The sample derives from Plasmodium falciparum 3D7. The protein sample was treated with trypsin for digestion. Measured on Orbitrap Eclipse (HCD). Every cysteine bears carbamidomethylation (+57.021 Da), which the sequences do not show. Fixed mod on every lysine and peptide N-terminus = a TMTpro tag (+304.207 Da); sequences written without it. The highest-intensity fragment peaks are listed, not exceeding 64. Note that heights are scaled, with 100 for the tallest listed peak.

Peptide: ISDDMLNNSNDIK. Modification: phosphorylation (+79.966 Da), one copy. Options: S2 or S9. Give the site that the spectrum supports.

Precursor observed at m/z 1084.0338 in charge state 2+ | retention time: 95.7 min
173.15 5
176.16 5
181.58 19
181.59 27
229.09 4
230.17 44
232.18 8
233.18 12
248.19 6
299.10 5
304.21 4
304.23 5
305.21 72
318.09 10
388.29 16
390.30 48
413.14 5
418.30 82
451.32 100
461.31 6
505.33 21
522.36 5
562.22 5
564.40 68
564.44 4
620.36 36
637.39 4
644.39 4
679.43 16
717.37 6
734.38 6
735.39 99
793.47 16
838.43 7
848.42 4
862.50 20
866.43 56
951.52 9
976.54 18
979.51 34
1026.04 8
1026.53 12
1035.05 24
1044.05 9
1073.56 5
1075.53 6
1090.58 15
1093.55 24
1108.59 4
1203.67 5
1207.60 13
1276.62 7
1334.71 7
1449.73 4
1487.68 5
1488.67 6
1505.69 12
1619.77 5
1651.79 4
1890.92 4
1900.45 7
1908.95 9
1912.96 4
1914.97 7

The peptide is ISDDMLNNS(+79.97)NDIK; the site is S9. Looking at b3 at 620.36, b4 at 735.39 and b5 at 866.43, the match is with S9, not with S2.

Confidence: confident, 99%
Peaks accounted for:
- int NN, 229.09
- tag ion, 305.21
- int SDD, 318.09
- a1, 390.30
- b1, 418.30
- y1, 451.32
- b2, 505.33
- y2, 564.40
- b3, 620.36
- y3, 679.43
- b4-18, 717.37
- b4, 735.39
- y4, 793.47
- a5, 838.43
- b5-18, 848.42
- y5-98, 862.50
- b5, 866.43
- a6, 951.52
- y6-98, 976.54
- b6, 979.51
- prec-98(2+), 1035.05
- prec-17(2+), 1075.53
- y7-98, 1090.58
- b7, 1093.55
- y8-98, 1203.67
- b8, 1207.60
- b9-98, 1276.62
- y9-98, 1334.71
- y10-98, 1449.73
- b11-98, 1505.69
- y12-98, 1651.79